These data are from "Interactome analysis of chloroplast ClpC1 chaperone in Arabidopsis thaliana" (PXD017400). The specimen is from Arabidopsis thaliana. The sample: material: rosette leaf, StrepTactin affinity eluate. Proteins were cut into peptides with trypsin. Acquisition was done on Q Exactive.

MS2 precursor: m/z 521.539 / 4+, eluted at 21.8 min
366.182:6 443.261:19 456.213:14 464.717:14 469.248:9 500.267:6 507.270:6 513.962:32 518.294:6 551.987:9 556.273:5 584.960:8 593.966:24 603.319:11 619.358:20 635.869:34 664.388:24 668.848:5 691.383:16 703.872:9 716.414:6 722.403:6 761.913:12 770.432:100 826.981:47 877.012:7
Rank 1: M[Oxidation]SPVLPDNRLQIGKELTR (90%)
Monoisotopic mass: 2082.1256 Da; Share of listed intensity explained: 55%
Identified fragments: 518.294 -> y4; 664.388 -> y11^2+; 443.261 -> y11^3+; 770.432 -> y13^2+; 513.962 -> y13^3+; 826.981 -> y14^2+; 603.319 -> b16^3+; 761.913 -> y13-NH3^2+